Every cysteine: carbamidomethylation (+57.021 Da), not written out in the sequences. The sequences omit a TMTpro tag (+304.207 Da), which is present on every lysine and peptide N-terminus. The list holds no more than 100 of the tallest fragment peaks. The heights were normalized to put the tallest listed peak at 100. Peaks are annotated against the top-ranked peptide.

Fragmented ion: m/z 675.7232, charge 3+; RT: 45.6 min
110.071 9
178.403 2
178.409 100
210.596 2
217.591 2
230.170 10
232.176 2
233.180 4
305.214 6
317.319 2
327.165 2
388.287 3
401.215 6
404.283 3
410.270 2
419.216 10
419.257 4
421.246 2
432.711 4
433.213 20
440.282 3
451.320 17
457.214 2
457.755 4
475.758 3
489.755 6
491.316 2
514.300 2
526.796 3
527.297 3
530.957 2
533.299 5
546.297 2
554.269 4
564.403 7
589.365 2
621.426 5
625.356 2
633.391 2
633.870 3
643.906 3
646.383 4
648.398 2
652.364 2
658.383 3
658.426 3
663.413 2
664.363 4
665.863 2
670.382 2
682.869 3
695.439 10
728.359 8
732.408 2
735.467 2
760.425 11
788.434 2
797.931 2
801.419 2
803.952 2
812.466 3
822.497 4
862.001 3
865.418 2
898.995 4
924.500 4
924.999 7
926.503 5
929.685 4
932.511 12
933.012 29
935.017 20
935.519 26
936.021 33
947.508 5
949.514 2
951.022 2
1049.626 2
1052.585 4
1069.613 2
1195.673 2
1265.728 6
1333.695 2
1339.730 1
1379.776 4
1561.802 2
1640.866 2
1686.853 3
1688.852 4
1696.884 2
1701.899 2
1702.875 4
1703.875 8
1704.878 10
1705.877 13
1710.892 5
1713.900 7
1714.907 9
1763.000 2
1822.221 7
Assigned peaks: 451.320 (y1); 760.425 (b4); 695.439 (y3); 305.214 (tag ion); 1265.728 (y7); 533.299 (b2); 419.257 (b1); 1052.585 (y5-NH3); 1379.776 (y8); 646.383 (b3); 527.297 (y5-NH3++ 13C); 526.796 (y5-NH3++); 665.863 (b8++); 1069.613 (y5); 803.952 (y10++)
Possible peptides:
1. NNLNPVW[Dioxidation]RPFK (0.40)

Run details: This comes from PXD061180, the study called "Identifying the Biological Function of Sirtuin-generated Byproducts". The sample was prepared from Homo sapiens. Conditions of this sample: strain: HCT116; material: cell lysate; extract: soluble fraction after 48-58 °C heat gradient; multiplexed treatments: water control, O-acetyl-ADP-ribose, ADP-ribose, nicotinamide, NAD, AMP (1 mM each). The peptides result from digestion with trypsin. Instrument: Orbitrap Fusion Lumos, HCD.